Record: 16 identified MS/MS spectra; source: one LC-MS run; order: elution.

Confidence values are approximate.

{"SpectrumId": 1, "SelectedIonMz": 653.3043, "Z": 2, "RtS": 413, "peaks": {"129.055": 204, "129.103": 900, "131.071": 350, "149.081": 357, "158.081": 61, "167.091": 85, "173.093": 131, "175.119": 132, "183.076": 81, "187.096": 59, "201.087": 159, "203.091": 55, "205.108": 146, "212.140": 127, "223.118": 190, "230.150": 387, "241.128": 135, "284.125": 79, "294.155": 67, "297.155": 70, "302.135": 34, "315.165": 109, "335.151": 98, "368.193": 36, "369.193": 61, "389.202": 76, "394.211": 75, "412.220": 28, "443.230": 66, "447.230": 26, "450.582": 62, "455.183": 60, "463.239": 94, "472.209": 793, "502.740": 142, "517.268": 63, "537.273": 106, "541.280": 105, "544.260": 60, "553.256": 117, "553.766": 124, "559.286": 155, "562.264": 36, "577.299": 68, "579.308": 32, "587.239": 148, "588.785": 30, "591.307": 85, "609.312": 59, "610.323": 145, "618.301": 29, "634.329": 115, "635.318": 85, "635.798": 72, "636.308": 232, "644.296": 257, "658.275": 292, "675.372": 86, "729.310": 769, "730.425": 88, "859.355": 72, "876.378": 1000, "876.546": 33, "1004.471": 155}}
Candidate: EATKFAADHC(cam)R (prob. 99%)
Neutral mass: 1304.594 Da
Peak annotations: a2 173.093; y1 175.119; b2-H2O 183.076; b2 201.087; internal TK-H2O 212.140; internal TK 230.150; b3-H2O 284.125; b3 302.135; y2 335.151; b4-H2O 412.220; y3-NH3 455.183; y3 472.209; y8++ 502.740; y9-H2O++ 544.260; b5-H2O 559.286; b5 577.299; y4 587.239; y10++ 588.785; prec-H2O++ 644.296; y5 658.275; y6 729.310; y7-NH3 859.355; y7 876.378; y8 1004.471

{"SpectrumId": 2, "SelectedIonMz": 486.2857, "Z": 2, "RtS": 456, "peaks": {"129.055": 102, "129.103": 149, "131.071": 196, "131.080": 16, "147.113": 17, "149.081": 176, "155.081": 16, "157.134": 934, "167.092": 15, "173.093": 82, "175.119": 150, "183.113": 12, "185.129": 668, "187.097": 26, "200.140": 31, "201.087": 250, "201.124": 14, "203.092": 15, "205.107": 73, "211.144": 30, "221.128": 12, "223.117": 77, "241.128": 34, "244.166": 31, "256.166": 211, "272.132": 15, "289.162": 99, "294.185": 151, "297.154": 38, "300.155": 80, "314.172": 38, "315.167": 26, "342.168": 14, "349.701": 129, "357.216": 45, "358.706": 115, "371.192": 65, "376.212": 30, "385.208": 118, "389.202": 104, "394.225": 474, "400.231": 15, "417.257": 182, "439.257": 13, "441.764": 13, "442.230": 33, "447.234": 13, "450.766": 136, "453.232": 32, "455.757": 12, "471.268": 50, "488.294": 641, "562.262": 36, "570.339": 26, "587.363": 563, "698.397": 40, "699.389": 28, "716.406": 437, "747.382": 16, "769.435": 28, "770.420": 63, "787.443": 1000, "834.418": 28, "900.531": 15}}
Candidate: ALAEVAKNR (prob. 99%)
Neutral mass: 970.557 Da
Peak annotations: a2 157.134; internal AE-CO 173.093; y1 175.119; b2 185.129; internal AK 200.140; internal AE 201.087; b3 256.166; y2-NH3 272.132; y2 289.162; y5++ 294.185; internal AEV 300.155; internal LAE 314.172; y6-H2O++ 349.701; a4 357.216; y6++ 358.706; internal AEVA 371.192; b4 385.208; y7++ 394.225; y3-NH3 400.231; y3 417.257; y8-H2O++ 441.764; y8++ 450.766; y4-NH3 471.268; y4 488.294; y5-NH3 570.339; y5 587.363; y6-H2O 698.397; y6 716.406; y7-H2O 769.435; y7-NH3 770.420; y7 787.443; y8 900.531

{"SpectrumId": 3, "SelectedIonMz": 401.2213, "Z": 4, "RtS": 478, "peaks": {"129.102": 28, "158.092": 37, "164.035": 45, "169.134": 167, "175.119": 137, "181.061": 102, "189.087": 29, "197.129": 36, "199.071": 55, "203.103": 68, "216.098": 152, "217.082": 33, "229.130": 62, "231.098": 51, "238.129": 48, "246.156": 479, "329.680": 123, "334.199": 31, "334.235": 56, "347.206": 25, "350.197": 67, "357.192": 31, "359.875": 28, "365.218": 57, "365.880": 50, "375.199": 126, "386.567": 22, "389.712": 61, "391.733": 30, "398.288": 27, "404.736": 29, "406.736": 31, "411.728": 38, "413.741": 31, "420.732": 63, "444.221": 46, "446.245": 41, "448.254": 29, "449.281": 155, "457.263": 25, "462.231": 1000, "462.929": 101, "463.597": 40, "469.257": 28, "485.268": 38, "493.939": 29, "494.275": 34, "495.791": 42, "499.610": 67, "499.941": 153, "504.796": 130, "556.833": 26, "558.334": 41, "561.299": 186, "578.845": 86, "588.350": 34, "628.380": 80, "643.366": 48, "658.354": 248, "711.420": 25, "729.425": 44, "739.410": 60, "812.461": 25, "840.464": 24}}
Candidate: SQTELRKTPVSEAR (prob. 99%)
Neutral mass: 1600.856 Da
Peak annotations: y1-NH3 158.092; internal PV-CO 169.134; y1 175.119; internal SE-CO 189.087; internal PV 197.129; b2-NH3 199.071; internal TE-CO 203.103; b2 216.098; internal SE 217.082; y2-NH3 229.130; internal TE 231.098; y2 246.156; y6++ 329.680; y3-H2O 357.192; y3 375.199; internal LRK 398.288; y4-H2O 444.221; y4 462.231; y12+++ 462.929; y5 561.299; y10++ 578.845; y11++ 643.366; y6 658.354

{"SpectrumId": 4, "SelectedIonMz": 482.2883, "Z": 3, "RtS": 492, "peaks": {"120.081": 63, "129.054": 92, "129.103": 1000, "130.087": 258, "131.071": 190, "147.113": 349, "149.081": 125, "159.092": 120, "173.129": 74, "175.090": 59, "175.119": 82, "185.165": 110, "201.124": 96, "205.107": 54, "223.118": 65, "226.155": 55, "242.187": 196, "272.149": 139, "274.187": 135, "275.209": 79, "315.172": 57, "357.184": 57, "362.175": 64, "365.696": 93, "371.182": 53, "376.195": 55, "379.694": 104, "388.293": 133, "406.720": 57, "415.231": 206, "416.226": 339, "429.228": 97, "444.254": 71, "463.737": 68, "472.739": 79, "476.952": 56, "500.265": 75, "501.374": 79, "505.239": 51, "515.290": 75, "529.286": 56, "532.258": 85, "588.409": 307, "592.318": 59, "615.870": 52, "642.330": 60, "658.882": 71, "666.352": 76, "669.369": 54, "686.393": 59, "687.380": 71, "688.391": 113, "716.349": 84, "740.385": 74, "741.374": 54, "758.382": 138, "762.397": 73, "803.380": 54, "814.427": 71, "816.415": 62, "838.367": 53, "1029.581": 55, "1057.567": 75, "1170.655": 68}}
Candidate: TQSLELANSLKIK (prob. 90%)
Neutral mass: 1443.843 Da
Peak annotations: y1-H2O 129.103; y1-NH3 130.087; y1 147.113; y2-H2O 242.187; y3 388.293; y4 501.374; y5 588.409; b10 1057.567

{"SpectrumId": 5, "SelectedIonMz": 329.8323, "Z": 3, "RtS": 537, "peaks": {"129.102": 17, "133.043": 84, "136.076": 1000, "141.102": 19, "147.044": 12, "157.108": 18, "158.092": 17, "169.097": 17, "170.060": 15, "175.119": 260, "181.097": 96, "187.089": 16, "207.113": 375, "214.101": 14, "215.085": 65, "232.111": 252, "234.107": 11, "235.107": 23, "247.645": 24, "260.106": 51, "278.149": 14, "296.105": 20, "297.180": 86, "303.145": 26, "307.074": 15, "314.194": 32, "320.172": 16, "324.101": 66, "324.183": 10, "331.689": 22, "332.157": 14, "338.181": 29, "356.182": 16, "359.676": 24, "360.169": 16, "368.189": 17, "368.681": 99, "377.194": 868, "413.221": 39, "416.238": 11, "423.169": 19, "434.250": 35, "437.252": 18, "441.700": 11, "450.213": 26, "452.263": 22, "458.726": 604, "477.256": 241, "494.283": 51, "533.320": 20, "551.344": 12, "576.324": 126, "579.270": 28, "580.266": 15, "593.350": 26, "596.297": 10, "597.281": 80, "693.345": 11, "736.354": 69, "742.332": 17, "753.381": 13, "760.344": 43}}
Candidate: AYC(cam)VYRR (prob. 99%)
Neutral mass: 986.475 Da
Peak annotations: imm C(cam) 133.043; imm Y 136.076; y1-H2O 157.108; y1-NH3 158.092; y1 175.119; a2 207.113; internal C(cam)V-CO 232.111; b2 235.107; y3++ 247.645; internal C(cam)V 260.106; internal YC(cam)-CO 296.105; y4++ 297.180; y2-NH3 314.194; internal YR 320.172; internal YC(cam) 324.101; y5-NH3++ 368.681; y5++ 377.194; internal YC(cam)V 423.169; y6-NH3++ 450.213; y6++ 458.726; y3-NH3 477.256; y3 494.283; y4-NH3 576.324; internal C(cam)VYR 579.270; y4 593.350; y5-NH3 736.354; y5 753.381

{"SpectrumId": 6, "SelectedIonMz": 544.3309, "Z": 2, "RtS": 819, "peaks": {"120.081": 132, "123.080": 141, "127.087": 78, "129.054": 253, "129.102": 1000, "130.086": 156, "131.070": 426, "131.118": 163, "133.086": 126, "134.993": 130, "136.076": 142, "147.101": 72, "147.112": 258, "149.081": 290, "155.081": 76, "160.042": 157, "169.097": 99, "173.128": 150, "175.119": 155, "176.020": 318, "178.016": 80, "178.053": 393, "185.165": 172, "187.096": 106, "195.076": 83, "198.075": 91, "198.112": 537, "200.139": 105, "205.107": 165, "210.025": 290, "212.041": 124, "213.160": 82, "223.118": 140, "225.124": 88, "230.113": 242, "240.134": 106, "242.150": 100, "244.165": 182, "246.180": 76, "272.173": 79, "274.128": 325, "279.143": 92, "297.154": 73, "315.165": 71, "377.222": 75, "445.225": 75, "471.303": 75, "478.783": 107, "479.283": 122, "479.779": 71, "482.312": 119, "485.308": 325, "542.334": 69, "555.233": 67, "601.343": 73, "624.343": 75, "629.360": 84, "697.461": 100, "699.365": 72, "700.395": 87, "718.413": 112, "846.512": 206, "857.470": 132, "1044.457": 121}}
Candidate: LQKELVMVK (prob. 90%)
Neutral mass: 1086.647 Da
Peak annotations: y1-H2O 129.102; y1-NH3 130.086; y1 147.112; b2-NH3 225.124; b2 242.150; y2 246.180; y3 377.222; y8-H2O++ 478.783; y8-NH3++ 479.283; y6-H2O 700.395; y6 718.413; y7 846.512

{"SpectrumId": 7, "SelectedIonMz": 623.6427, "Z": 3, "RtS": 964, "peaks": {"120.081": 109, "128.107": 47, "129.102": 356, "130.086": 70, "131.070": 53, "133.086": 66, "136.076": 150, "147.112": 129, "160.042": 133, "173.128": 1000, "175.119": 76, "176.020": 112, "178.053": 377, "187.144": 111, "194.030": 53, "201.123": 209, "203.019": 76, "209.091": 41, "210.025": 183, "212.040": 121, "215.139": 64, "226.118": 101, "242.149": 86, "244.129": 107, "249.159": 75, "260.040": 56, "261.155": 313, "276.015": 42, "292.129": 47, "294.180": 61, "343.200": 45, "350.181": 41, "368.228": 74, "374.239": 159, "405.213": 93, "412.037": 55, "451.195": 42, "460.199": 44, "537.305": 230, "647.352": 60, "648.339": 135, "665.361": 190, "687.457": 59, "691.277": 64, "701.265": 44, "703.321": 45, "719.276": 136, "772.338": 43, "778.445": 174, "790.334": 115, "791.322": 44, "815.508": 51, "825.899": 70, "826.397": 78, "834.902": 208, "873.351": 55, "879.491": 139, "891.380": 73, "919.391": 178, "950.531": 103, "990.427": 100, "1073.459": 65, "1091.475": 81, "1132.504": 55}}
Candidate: TVGREC(cam)SEATLQYLNK (prob. 99%)
Neutral mass: 1867.906 Da
Peak annotations: y1-H2O 129.102; y1-NH3 130.086; imm Y 136.076; y1 147.112; a2 173.128; internal TL-CO 187.144; b2 201.123; internal TL 215.139; internal LQ 242.149; y2-NH3 244.129; y2 261.155; internal QY 292.129; y3 374.239; internal LQY 405.213; b8-H2O++ 451.195; b8++ 460.199; y4 537.305; y5-NH3 648.339; y5 665.361; b6 703.321; b7-H2O 772.338; y6 778.445; y14-H2O++ 825.899; y14-NH3++ 826.397; y14++ 834.902; y7 879.491; b8 919.391; y8 950.531; b9 990.427; b10-H2O 1073.459; b10 1091.475

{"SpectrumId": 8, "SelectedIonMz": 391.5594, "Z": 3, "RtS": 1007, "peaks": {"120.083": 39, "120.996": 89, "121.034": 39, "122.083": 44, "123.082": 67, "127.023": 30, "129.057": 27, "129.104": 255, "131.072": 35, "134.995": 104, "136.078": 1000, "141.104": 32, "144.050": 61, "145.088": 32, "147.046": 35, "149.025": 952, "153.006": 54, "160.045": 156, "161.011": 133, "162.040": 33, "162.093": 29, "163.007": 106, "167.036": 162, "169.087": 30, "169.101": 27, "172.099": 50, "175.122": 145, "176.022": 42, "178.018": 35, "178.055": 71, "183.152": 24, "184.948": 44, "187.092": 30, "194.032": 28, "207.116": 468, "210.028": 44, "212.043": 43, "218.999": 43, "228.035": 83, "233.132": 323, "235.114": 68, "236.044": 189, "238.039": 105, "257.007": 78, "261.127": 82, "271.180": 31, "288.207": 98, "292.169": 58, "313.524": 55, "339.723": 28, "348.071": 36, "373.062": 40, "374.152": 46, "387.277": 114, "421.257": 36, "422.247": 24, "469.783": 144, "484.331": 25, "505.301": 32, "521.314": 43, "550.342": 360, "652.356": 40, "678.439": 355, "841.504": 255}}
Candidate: YAPYKYVLR (prob. 90%)
Neutral mass: 1171.656 Da
Peak annotations: imm Y 136.078; internal AP-CO 141.104; internal AP 169.101; y1 175.122; a2 207.116; internal PY-CO 233.132; b2 235.114; internal PY 261.127; y2-NH3 271.180; y2 288.207; internal YK 292.169; y7+++ 313.524; y5++ 339.723; y3 387.277; y6++ 421.257; y7++ 469.783; y8++ 505.301; y4 550.342; y5 678.439; y6 841.504

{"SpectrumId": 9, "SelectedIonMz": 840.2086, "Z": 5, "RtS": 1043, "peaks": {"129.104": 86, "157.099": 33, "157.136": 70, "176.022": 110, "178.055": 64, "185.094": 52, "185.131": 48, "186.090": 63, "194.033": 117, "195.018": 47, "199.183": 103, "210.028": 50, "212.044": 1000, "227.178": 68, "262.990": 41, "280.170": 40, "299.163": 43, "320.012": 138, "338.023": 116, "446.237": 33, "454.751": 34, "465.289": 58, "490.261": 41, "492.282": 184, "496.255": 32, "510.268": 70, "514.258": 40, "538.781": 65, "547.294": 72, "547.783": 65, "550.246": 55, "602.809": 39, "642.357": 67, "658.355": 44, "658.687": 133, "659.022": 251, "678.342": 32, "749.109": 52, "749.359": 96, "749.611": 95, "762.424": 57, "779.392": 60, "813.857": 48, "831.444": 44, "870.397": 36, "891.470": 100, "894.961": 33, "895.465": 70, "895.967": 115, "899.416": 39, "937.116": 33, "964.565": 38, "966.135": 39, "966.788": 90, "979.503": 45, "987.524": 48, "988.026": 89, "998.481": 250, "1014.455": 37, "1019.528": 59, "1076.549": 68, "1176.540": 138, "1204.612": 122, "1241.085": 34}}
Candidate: LLTHPAEEQGQPSLSEKPQVC(cam)QLC(cam)QEDDSLTKNTC(cam)R (prob. 90%)
Neutral mass: 4196.007 Da
Peak annotations: a2 199.183; b2 227.178; b8++ 446.237; b4 465.289; y8++ 490.261; b9++ 510.268; internal PSLSE 514.258; b10++ 538.781; y4 550.246; b11++ 602.809; internal PSLSEK 642.357; y5 678.342; b7 762.424; y6 779.392; y13++ 813.857; y14++ 870.397; b8 891.470; y22+++ 899.416; y23+++ 937.116; y24+++ 966.135; y8 979.503; y25+++ 998.481; y16++ 1014.455; b9 1019.528; b10 1076.549; y19++ 1176.540; b11 1204.612

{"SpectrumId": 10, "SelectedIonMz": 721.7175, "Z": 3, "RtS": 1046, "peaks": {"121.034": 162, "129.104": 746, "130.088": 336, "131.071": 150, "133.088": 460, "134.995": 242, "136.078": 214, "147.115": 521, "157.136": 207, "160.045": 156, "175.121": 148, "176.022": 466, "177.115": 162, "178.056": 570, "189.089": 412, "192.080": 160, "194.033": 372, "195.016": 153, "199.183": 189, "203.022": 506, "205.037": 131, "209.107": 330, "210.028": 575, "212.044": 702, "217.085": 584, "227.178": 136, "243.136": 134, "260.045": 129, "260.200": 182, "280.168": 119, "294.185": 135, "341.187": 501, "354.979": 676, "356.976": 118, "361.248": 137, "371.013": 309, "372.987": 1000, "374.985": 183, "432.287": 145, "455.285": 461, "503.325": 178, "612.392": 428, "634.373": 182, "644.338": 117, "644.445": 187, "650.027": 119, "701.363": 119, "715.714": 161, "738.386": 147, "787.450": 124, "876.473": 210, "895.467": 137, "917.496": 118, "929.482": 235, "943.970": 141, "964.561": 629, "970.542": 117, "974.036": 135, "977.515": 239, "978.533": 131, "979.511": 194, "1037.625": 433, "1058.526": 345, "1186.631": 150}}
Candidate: SELNSRLEEKTNQMAATIK (prob. 90%)
Neutral mass: 2162.131 Da
Peak annotations: y1-H2O 129.104; y1-NH3 130.088; y1 147.115; a2 189.089; b2 217.085; y2 260.200; y3 361.248; y4 432.287; y5 503.325; y6 634.373; b11++ 644.338; b12++ 701.363; prec-H2O+++ 715.714; y8 876.473; y16++ 917.496; b8 929.482; b17-NH3++ 943.970; y17++ 974.036; y9 977.515; b9 1058.526; b10 1186.631

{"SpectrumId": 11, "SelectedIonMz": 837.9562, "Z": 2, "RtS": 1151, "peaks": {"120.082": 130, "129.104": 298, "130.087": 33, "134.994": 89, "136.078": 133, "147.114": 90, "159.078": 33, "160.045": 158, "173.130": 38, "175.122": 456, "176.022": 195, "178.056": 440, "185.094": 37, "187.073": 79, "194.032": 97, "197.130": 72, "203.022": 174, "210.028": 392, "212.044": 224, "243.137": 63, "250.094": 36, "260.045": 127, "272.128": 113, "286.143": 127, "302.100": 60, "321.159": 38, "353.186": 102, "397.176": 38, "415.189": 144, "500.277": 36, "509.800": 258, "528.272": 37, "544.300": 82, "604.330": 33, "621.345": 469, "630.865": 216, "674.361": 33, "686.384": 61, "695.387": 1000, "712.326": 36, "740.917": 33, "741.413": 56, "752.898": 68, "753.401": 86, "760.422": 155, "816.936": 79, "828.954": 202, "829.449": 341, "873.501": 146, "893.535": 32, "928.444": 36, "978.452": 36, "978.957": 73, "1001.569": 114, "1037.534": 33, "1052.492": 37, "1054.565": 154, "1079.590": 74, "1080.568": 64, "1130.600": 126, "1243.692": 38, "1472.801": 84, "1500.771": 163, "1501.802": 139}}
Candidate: LGDELEQIRPSVYR (prob. 90%)
Neutral mass: 1673.898 Da
Peak annotations: imm Y 136.078; y1 175.122; internal PS 185.094; internal EL 243.137; b3 286.143; internal GDE 302.100; y2-NH3 321.159; b4-H2O 397.176; b4 415.189; a5 500.277; y8++ 509.800; b5 528.272; y5 621.345; y10++ 630.865; y11-H2O++ 686.384; y11++ 695.387; y12++ 752.898; y12++ isotope 753.401; y6-NH3 760.422; prec-H2O++ 828.954; prec-NH3++ 829.449; y7-NH3 873.501; y8-NH3 1001.569; b9-NH3 1037.534; b9 1054.565; y9-NH3 1130.600; y10-NH3 1243.692; a13 1472.801; b13 1500.771

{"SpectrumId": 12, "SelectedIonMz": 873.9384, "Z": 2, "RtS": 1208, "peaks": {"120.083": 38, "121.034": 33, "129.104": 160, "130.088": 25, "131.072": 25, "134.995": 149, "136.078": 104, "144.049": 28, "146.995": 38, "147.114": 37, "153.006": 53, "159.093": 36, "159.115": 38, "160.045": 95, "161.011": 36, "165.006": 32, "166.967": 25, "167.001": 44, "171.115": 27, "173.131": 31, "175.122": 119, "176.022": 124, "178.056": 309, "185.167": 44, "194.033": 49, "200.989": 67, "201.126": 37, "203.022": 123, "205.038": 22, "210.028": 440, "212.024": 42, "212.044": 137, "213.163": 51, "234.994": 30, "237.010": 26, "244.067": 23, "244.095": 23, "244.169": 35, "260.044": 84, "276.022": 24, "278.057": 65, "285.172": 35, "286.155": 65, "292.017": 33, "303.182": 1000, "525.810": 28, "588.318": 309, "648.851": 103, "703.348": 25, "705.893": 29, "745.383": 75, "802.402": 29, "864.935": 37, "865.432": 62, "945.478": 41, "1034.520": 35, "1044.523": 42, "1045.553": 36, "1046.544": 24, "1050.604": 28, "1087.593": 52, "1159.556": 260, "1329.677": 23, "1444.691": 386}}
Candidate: AGEGSMLRLEDLGDQR (prob. 90%)
Neutral mass: 1745.862 Da
Peak annotations: internal LG 171.115; y1 175.122; internal DQ 244.095; y2-H2O 285.172; y2-NH3 286.155; y2 303.182; y5 588.318; y6 703.348; y13++ 745.383; b8 802.402; prec-H2O++ 864.935; prec-NH3++ 865.432; y8 945.478; b10 1044.523; b11 1159.556; b13 1329.677; b14 1444.691

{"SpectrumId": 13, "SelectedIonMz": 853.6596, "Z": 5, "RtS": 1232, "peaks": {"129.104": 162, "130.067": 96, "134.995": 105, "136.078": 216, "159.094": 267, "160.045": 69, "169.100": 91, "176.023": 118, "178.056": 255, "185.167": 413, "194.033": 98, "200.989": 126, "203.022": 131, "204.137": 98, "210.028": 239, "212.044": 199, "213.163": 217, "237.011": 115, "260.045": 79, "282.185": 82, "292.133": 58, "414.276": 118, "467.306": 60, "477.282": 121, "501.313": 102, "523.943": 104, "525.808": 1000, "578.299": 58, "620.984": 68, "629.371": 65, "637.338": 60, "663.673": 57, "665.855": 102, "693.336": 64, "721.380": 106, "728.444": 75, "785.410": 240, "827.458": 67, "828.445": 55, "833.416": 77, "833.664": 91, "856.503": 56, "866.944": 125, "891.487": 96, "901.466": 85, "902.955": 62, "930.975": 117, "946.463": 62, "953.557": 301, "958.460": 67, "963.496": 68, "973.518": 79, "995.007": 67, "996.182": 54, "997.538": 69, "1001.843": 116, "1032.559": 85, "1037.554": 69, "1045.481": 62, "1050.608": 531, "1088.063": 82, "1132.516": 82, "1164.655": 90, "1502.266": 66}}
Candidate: VIPALGKSPPHHSGFQQYQQADASKQLWNPPQVQSPLGK (prob. 90%)
Neutral mass: 4263.262 Da
Peak annotations: y1-H2O 129.104; imm Y 136.078; imm W 159.094; internal PA 169.100; a2 185.167; y2 204.137; b2 213.163; internal IPA 282.185; internal QY 292.133; y4 414.276; internal PALGK 467.306; y9++ 477.282; y5 501.313; y10++ 525.808; y6 629.371; internal PPQVQS 637.338; y7 728.444; b16++ 827.458; y22+++ 828.445; y8 856.503; b17++ 891.487; y9 953.557; y19++ 1032.559; y10 1050.608; y11 1164.655

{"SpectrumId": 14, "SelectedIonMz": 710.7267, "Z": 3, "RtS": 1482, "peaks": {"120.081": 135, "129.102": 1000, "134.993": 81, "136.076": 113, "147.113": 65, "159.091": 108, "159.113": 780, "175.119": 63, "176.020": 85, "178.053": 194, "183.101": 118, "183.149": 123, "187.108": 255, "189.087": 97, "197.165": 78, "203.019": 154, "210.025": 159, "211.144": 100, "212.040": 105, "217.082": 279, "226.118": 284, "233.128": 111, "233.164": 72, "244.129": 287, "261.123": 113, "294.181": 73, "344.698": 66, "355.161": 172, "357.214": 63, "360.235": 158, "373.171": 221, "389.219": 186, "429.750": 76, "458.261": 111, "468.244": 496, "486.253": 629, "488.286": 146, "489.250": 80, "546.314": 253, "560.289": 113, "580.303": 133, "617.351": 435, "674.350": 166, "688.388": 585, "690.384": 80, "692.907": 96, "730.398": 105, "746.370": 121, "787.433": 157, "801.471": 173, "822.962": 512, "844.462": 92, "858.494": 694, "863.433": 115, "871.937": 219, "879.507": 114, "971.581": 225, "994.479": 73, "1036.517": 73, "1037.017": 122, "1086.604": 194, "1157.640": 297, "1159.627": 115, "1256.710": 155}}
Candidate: HGHVRSLSERLLQLSLER (prob. 90%)
Neutral mass: 2129.158 Da
Peak annotations: y1 175.119; y4-NH3++ 244.129; y7++ 429.750; b10++ 580.303; y5 617.351; b6 674.350; b7 787.433; y7 858.494; y8 971.581; b10 1159.627; y10 1256.710

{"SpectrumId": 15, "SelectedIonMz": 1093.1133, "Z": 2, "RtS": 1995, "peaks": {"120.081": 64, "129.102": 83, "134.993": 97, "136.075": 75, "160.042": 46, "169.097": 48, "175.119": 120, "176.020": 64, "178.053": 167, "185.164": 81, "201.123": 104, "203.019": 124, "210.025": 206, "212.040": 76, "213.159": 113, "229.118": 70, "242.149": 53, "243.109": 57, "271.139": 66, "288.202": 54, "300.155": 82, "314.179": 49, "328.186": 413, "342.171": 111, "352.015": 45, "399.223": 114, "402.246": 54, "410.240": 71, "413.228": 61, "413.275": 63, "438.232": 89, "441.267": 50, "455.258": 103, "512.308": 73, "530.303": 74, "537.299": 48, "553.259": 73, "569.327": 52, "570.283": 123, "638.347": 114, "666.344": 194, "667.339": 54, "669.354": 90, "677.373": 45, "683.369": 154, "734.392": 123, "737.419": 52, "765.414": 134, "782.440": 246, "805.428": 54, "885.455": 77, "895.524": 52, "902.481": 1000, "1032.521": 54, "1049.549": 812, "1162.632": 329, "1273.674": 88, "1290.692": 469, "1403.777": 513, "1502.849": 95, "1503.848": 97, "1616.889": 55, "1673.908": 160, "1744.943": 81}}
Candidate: VLDIAGNVIQIFPAGFQNLR (prob. 99%)
Neutral mass: 2184.212 Da
Peak annotations: imm F 120.081; internal PA 169.097; y1 175.119; a2 185.164; internal LD-CO 201.123; b2 213.159; internal LD 229.118; internal IQ 242.149; internal QN 243.109; internal GNV 271.139; y2 288.202; internal DIA 300.155; b3 328.186; y3 402.246; a4 413.275; b4 441.267; internal NVIQ 455.258; b5 512.308; y4 530.303; b6 569.327; b7-NH3 666.344; y5 677.373; b7 683.369; y6 734.392; b8-NH3 765.414; b8 782.440; y7 805.428; y8-NH3 885.455; b9 895.524; y8 902.481; y9-NH3 1032.521; y9 1049.549; y10 1162.632; y11-NH3 1273.674; y11 1290.692; y12 1403.777; y13 1502.849; y13 isotope 1503.848; y14 1616.889; y15 1673.908; y16 1744.943

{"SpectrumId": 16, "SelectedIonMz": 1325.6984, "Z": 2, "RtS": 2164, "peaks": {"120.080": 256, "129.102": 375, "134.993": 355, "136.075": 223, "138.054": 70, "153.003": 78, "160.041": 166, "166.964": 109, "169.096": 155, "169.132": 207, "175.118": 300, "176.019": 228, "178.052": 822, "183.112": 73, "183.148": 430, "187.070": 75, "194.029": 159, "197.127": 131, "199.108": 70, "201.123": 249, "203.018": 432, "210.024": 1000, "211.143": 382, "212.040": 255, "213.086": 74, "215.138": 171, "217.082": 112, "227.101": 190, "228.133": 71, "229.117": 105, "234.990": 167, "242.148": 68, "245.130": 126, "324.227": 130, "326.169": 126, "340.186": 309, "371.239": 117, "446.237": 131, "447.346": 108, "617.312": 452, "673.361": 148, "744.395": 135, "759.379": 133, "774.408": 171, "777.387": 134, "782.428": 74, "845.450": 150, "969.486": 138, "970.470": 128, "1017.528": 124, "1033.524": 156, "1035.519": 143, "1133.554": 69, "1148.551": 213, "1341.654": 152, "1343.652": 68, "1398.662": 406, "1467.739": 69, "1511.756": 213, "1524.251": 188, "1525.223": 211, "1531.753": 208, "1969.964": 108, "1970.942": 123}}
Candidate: MLLPLLGAC(cam)AVIGPFQGPEWEPVR (prob. 90%)
Neutral mass: 2649.382 Da
Peak annotations: imm F 120.080; y1 175.118; b2 245.130; y3 371.239; y8 969.486; y19-NH3++ 1033.524; y11 1341.654; y12 1398.662; y13 1511.756; y18 1969.964

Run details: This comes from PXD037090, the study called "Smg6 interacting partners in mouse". The sample was obtained from Mus musculus. Adult mouse testis lysate in nondenaturing buffer; IP with anti-SMG6, anti-SMG7 or rabbit IgG on Dynabeads Protein G; washed; nanoLC (C18, 30 min gradient) Orbitrap MS with HCD data-dependent acquisition. Protease for the digest: trypsin. Recorded with HCD fragmentation (instrument: LTQ Orbitrap Elite).